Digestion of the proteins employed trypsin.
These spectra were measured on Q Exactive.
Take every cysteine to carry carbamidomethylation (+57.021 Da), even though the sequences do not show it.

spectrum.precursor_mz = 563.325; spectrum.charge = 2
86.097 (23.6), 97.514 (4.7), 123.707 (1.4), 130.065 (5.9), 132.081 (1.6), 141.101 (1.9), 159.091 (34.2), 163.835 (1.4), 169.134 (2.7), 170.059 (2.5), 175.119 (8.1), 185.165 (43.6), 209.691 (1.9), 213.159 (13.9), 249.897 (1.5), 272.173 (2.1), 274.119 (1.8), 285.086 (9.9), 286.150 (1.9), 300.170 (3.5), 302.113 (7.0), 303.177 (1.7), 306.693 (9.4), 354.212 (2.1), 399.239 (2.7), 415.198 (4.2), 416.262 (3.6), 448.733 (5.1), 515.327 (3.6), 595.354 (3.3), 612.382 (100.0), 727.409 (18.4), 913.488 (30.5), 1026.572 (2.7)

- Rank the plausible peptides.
  VLWDPVLQR (0.99)

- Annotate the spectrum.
  - immonium L/I, 86.097
- immonium W, 159.091
- y1, 175.119
- a2, 185.165
- b2, 213.159
- int(LW-28), 272.173
- int(WD-28), 274.119
- y2-17, 286.150
- int(LW), 300.170
- int(WD), 302.113
- y2, 303.177
- y5^2, 306.693
- b3, 399.239
- int(LWD), 415.198
- y3, 416.262
- y7-17^2, 448.733
- y4, 515.327
- y5-17, 595.354
- y5, 612.382
- y6, 727.409
- y7, 913.488
- y8, 1026.572

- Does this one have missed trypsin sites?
  No missed sites.

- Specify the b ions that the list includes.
  b2 and b3.